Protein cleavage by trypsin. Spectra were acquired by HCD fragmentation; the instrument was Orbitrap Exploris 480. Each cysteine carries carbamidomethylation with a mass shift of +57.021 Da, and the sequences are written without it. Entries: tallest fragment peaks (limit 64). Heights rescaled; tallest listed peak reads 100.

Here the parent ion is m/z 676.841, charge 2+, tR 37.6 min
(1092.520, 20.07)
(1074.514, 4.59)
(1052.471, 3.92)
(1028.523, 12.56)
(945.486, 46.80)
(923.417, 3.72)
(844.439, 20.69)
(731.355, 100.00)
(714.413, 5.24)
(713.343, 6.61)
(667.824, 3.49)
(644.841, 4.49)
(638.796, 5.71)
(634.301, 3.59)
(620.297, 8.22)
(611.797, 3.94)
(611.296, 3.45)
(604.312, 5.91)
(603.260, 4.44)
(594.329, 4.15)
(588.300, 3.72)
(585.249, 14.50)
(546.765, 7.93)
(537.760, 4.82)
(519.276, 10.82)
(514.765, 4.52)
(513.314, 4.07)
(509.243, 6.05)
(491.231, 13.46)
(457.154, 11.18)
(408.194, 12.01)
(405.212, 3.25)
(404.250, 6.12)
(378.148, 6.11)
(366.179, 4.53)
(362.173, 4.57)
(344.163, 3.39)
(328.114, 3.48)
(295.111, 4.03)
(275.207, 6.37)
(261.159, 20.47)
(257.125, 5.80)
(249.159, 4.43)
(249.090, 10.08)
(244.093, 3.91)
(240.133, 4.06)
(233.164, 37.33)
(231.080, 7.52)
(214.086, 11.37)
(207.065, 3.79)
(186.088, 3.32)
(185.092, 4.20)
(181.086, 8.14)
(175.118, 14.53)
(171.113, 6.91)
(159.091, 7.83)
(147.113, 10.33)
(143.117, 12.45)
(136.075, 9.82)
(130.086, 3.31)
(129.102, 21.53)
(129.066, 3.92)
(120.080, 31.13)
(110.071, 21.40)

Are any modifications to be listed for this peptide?
Yes. What should be reported: oxidation on M3.

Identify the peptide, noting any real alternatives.
LFM(ox)TLPDDEKK 99%

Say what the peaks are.
120.080 [imm F], 129.102 [y1-H2O], 130.086 [y1-NH3], 147.113 [y1], 231.080 [internal-M(ox)T-H2O], 233.164 [a2], 249.090 [internal-M(ox)T], 261.159 [b2], 275.207 [y2], 295.111 [internal-FM(ox)], 328.114 [internal-PDD], 344.163 [internal-M(ox)TL-H2O], 362.173 [internal-M(ox)TL], 366.179 [y6++], 404.250 [y3], 408.194 [b3], 457.154 [internal-PDDE], 491.231 [b4-H2O], 509.243 [b4], 514.765 [y9-CH4SO++], 519.276 [y4], 537.760 [y9-H2O++], 546.765 [y9++], 585.249 [internal-PDDEK], 588.300 [y10-CH4SO++], 604.312 [b5-H2O], 611.296 [y10-H2O++], 611.797 [y10-H2O++ isotope], 620.297 [y10++], 634.301 [y5], 644.841 [parent-CH4SO++], 713.343 [y6-H2O], 731.355 [y6], 844.439 [y7], 945.486 [y8], 1028.523 [y9-CH4SO], 1074.514 [y9-H2O], 1092.520 [y9]

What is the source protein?
BnaA10g03690D protein (BnaA10g03690D, A0A078IAU6, Brassica napus), residues 100 to 110 (shared; other genes: 1).

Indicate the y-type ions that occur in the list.
y1, y2, y3, y4, y5, y6, y7, y8, y9 and y10.

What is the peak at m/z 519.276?
The peak at m/z 519.276 comes from y4, that is, the last 4 residues (DEKK), charge 1+.